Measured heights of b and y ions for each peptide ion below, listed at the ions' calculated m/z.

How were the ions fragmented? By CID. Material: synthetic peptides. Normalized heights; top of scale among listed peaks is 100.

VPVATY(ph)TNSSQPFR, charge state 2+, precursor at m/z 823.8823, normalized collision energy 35
296.197	8	b3
322.187	1	y2
367.234	8	b4
418.206	2	y7^2
419.240	68	y3
468.282	5	b5
468.730	2	y8^2
547.299	18	y4
590.245	3	y9^2
634.331	18	y5
640.769	3	y10^2
676.288	11	y11^2
711.311	15	b6
721.363	18	y6
725.822	10	y12^2
774.348	100	y13^2
812.359	6	b7
835.406	14	y7
926.402	9	b8
936.453	35	y8
1013.434	7	b9
1100.466	5	b10
1179.483	38	y9
1228.525	27	b11
1280.531	56	y10
1325.577	1	b12
1351.568	66	y11
1450.636	12	y12
1472.646	6	b13

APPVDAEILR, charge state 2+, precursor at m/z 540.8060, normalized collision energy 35
169.097	9	b2
266.150	2	b3
288.203	2	y2
365.218	5	b4
401.287	2	y3
456.761	45	y8^2
480.245	5	b5
505.287	40	y9^2
530.330	2	y4
551.282	1	b6
601.367	6	y5
680.325	2	b7
716.394	10	y6
793.409	2	b8
815.462	5	y7
906.493	2	b9
912.515	100	y8

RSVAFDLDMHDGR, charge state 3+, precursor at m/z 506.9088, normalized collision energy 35
172.108	1	b3^2
175.119	7	y1
232.140	43	y2
242.617	28	y4^2
244.140	2	b2
281.161	2	b5^2
308.137	62	y5^2
338.674	2	b6^2
343.209	13	b3
347.167	31	y3
365.650	13	y6^2
395.216	3	b7^2
414.246	26	b4
422.193	96	y7^2
452.730	4	b8^2
479.706	14	y8^2
484.226	64	y4
518.250	2	b9^2
553.240	4	y9^2
561.314	16	b5
586.779	8	b10^2
588.759	3	y10^2
615.267	30	y5
638.293	3	y11^2
644.293	53	b11^2
672.804	4	b12^2
676.341	100	b6
681.809	5	y12^2
730.294	35	y6
789.425	9	b7
843.378	5	y7
904.452	49	b8
958.405	3	y8
1035.493	13	b9

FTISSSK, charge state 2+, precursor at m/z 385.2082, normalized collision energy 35
249.123	45	b2
321.177	4	y3
362.207	1	b3
408.209	19	y4
521.293	100	y5
622.341	13	y6
623.304	4	b6

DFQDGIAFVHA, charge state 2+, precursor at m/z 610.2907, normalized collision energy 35
227.114	12	y2
263.103	6	b2
326.182	9	y3
391.161	7	b3
473.251	63	y4
479.243	34	y9^2
506.188	12	b4
544.288	100	y5
552.777	3	y10^2
563.210	7	b5
565.767	11	b10^2
657.372	8	y6
676.294	56	b6
714.393	25	y7
747.331	45	b7
829.420	39	y8
894.399	10	b8
957.479	14	y9
993.468	16	b9

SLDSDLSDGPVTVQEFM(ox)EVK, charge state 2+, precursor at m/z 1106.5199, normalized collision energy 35
316.150	2	b3
375.224	3	y3
403.182	3	b4
518.209	10	b5
522.259	11	y4
613.310	16	y10^2
631.293	15	b6
661.837	1	y11^2
669.328	19	y5
690.347	4	y12^2
718.325	10	b7
747.861	2	y13^2
791.377	4	y14^2
798.370	29	y6
833.352	27	b8
847.919	7	y15^2
890.374	14	b9
905.432	4	y16^2
926.429	84	y7
948.948	10	y17^2
987.427	4	b10
1006.462	6	y18^2
1025.497	50	y8
1063.004	21	y19^2
1086.495	40	b11
1126.545	92	y9
1187.543	15	b12
1225.613	4	y10
1286.611	25	b13
1322.666	48	y11
1379.688	100	y12
1414.670	12	b14
1494.714	42	y13
1543.712	10	b15
1581.746	56	y14
1690.781	5	b16
1694.831	8	y15
1809.858	1	y16
1837.816	3	b17
1966.859	3	b18

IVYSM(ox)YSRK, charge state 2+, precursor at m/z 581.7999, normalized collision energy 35
213.160	12	b2
303.214	2	y2
376.223	2	b3
390.246	5	y3
394.192	2	y6^2
475.724	100	y7^2
525.258	24	y8^2
553.309	15	y4
700.345	7	y5
787.377	24	y6
950.440	51	y7
1016.487	7	b8

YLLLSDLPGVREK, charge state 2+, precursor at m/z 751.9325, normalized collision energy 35
276.155	1	y2
277.155	21	b2
390.239	22	b3
399.745	2	y7^2
432.257	12	y3
500.775	3	y9^2
503.323	6	b4
531.325	2	y4
557.317	17	y10^2
588.346	5	y5
590.355	2	b5
613.859	43	y11^2
670.401	10	y12^2
685.399	100	y6
705.382	31	b6
798.483	68	y7
818.466	12	b7
913.510	24	y8
915.519	1	b8
1000.542	59	y9
1071.609	5	b10
1113.626	24	y10
1226.710	9	y11
1227.710	8	b11
1356.752	3	b12